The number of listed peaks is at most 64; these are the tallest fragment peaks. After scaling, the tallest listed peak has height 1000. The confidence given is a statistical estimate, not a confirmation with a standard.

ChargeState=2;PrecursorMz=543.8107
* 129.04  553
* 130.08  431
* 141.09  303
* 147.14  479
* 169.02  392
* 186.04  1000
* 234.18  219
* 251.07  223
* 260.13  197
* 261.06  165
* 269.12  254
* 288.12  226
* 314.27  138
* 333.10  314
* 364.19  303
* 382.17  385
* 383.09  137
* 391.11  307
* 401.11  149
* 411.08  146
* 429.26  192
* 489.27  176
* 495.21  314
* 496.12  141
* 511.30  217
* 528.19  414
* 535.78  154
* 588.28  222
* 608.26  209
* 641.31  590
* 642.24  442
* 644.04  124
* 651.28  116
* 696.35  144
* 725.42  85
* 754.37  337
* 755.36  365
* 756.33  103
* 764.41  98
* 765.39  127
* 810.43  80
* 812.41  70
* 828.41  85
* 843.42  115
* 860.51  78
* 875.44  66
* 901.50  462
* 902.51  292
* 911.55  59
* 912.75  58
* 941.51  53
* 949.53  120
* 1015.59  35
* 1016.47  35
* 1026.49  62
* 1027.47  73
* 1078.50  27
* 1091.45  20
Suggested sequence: ANFLLHMLK
Estimated probability: 99%
Precursor error: +1.2 ppm | Matched intensity: 49% | Precursor neutral mass: 1085.607 Da
Annotated peaks:
* 129.04  553 = y1-H2O
* 130.08  431 = unknown
* 141.09  303 = unknown
* 147.14  479 = y1
* 169.02  392 = b2-NH3
* 186.04  1000 = b2
* 234.18  219 = unknown
* 251.07  223 = unknown
* 260.13  197 = y2
* 261.06  165 = unknown
* 269.12  254 = unknown
* 288.12  226 = unknown
* 314.27  138 = unknown
* 333.10  314 = b3
* 364.19  303 = unknown
* 382.17  385 = unknown
* 383.09  137 = unknown
* 391.11  307 = y3
* 401.11  149 = unknown
* 411.08  146 = unknown
* 429.26  192 = b4-NH3
* 489.27  176 = unknown
* 495.21  314 = unknown
* 496.12  141 = unknown
* 511.30  217 = y4-NH3
* 528.19  414 = y4
* 535.78  154 = precursor-NH3²⁺
* 588.28  222 = unknown
* 608.26  209 = unknown
* 641.31  590 = y5
* 642.24  442 = unknown
* 644.04  124 = unknown
* 651.28  116 = unknown
* 696.35  144 = b6
* 725.42  85 = unknown
* 754.37  337 = y6
* 755.36  365 = unknown
* 756.33  103 = unknown
* 764.41  98 = unknown
* 765.39  127 = unknown
* 810.43  80 = b7-NH3
* 812.41  70 = unknown
* 828.41  85 = unknown
* 843.42  115 = unknown
* 860.51  78 = unknown
* 875.44  66 = unknown
* 901.50  462 = y7
* 902.51  292 = y7+i
* 911.55  59 = unknown
* 912.75  58 = unknown
* 941.51  53 = unknown
* 949.53  120 = unknown
* 1015.59  35 = y8
* 1016.47  35 = unknown
* 1026.49  62 = unknown
* 1027.47  73 = unknown
* 1078.50  27 = unknown
* 1091.45  20 = unknown

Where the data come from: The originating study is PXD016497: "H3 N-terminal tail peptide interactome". The specimen is from Xenopus laevis. Sample details: material: egg extract; extract: biotinylated H3.3 N-terminal tail peptide pull-down, streptavidin beads. The proteins underwent trypsin digestion. Peptides were fragmented with HCD and the spectra were recorded on Orbitrap Fusion. MS2 resolution: low (0.5 m/z tolerance).